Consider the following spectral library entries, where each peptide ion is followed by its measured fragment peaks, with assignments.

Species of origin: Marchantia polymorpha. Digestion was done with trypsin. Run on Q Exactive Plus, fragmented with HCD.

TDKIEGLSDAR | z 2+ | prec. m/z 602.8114
110.071 4
129.102 100
147.113 2
171.075 3
175.119 7 y1
189.087 4 a2
197.165 3
217.081 6 b2
226.118 10
244.128 10 int DK
246.155 75 y2
309.155 2
327.165 13 b3-H2O
345.176 21 b3
357.210 2 int DKI
361.181 2 y3
371.228 2 int KIE
385.206 2
430.264 4 a4
440.249 14 b4-H2O
448.215 9 y4
456.209 3
458.260 31 b4
474.213 2
486.259 3 y9-NH3(2+)
494.774 33 y9(2+)
552.288 7 y10(2+)
561.298 6 y5
580.798 2
587.302 12 b5
593.806 9 p-H2O(2+)
618.319 49 y6
729.348 7 y7-H2O
743.393 4
747.361 92 y7
757.415 2
860.445 56 y8
941.452 2 b9-H2O
959.463 7 b9
988.540 6 y9
Conf.: firm, 99%

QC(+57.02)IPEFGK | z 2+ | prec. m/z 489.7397
101.071 10 a1
110.071 5
120.081 13 immonium F
129.066 14
129.102 27 y1-H2O
130.086 10 y1-NH3
146.092 8
147.113 21 y1
155.081 5
186.123 7 y2-H2O
189.087 16
204.134 21 y2
217.082 8
218.149 9
227.102 18 int PE
233.131 8
244.075 14
271.085 12 b2-H2O
272.069 50 b2-NH3
289.097 12 b2
289.152 9 y5(2+)
294.144 6
351.202 40 y3
357.158 7
374.170 10 int PEF
384.170 16 b3-H2O
462.232 5 y4-H2O
480.243 7 y4
480.733 57 p-H2O(2+)
559.284 6 y5-H2O
577.297 100 y5
590.275 6
610.263 15 b5-H2O
637.289 6
689.346 7
690.378 22 y6
716.410 7
717.414 10
750.376 9
757.327 6 b6-H2O
Conf.: firm, 99%

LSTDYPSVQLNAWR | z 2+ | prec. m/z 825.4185
101.071 6 immonium Q
118.953 6
120.081 11
129.102 8
136.075 23 immonium Y
143.118 5
147.113 7
171.112 5
173.128 7 a2
175.119 25 y1
201.123 13 b2
217.082 7 int TD
232.111 10
249.159 5
260.108 8
277.154 5
284.160 7 b3-H2O
286.103 6 int STD-H2O
304.113 11 int STD
373.217 6
391.194 20
399.187 6 b4-H2O
407.172 5
417.199 14 b4
439.181 5
467.176 6 int STDY
535.789 21 y9(2+)
546.280 8 y4
552.266 10
617.320 6 y10(2+)
659.361 8 y5
787.416 12 y6
886.482 5 y7
945.472 5
973.522 12 y8
1070.573 100 y9
1130.497 5
1233.636 11 y10
1234.623 6
1348.642 6
Conf.: firm, 99%

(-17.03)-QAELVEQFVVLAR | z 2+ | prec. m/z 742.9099
102.055 5 immonium E
106.838 5
120.080 9 immonium F
129.102 6
132.101 4
175.118 15 y1
183.076 5 b2
185.164 5
189.086 4
201.122 5 int VE-CO
215.138 5 int EL-CO
217.080 7
229.116 6 int VE
233.148 7
243.133 9 int EL
246.156 14 y2
299.062 4
312.117 31 b3
330.164 5
342.203 4 int ELV
357.175 5 int VEQ
359.238 21 y3
379.195 5
397.206 25 a4
425.145 4
425.201 60 b4
458.306 25 y4
496.272 4 a5
524.269 28 b5
557.375 16 y5
653.309 6 b6
704.443 23 y6
832.499 29 y7
928.435 11 b8
943.528 5 y8-H2O
944.511 5 y8-NH3
961.344 4
961.541 100 y8
1060.608 33 y9
1061.594 4
Conf.: firm, 99%

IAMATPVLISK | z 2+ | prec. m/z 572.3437
101.071 20
102.055 17
104.053 48 immonium M
120.081 100
129.102 44 y1-H2O
130.086 25 y1-NH3
136.075 59
147.112 56 y1
155.081 20
157.133 78 a2
175.089 21 int AM-CO
175.119 34
177.102 75
182.092 16
185.128 100 b2
197.128 28 int PV
200.102 23
200.139 17
203.085 25 int AM
205.097 45
213.086 22
214.086 21
288.202 17
297.119 44
310.212 17 int PVL
316.168 17 b3
370.238 17 y7-H2O(2+)
382.209 16
410.202 21
460.313 16 y4
563.322 76
604.341 63
656.431 86 y6
717.425 62
757.476 43 y7
828.518 54 y8
830.503 19
944.557 39
959.558 71 y9
1030.599 45 y10
Conf.: firm, 99%